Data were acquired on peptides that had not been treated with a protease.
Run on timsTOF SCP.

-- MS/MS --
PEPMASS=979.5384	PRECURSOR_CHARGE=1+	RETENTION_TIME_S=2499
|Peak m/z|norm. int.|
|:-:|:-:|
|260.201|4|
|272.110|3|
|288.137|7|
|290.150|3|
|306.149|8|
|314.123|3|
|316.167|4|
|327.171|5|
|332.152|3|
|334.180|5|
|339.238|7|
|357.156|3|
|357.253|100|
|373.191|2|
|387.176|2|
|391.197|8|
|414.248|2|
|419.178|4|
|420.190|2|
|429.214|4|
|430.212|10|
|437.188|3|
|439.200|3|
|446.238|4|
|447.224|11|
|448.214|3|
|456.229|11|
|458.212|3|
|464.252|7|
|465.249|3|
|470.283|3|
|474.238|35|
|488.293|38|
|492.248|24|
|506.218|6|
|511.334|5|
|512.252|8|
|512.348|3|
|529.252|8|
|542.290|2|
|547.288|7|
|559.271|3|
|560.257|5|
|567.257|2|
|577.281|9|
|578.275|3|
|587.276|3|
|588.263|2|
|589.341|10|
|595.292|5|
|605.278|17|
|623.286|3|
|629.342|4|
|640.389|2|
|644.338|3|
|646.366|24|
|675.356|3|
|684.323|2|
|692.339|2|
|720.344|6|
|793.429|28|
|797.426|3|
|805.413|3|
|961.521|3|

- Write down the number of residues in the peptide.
  Peptide length = 9 residues.

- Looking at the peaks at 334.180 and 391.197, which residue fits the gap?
  The residue matching the gap of 57.017 is glycine (G), residue mass 57.021.

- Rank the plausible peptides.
  1. SVFGTMPLK | 0.99

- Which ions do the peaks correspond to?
  y2 (260.201); y3 (357.253); y4 (488.293); y5 (589.341); y6 (646.366); y7 (793.429); b3 (334.180); b4 (391.197); b5 (492.248); b6 (623.286); b7 (720.344); y3-H2O (339.238); y4-H2O (470.283); y6-NH3 (629.342); b4-H2O (373.191); b5-H2O (474.238); b6-H2O (605.278); a5 (464.252); a6 (595.292); a7 (692.339); p-H2O (961.521); int(FGT-H2O) (288.137); int(FGT) (306.149); int(GTMP) (387.176); int(FGTM) (437.188); a5 isotope (465.249)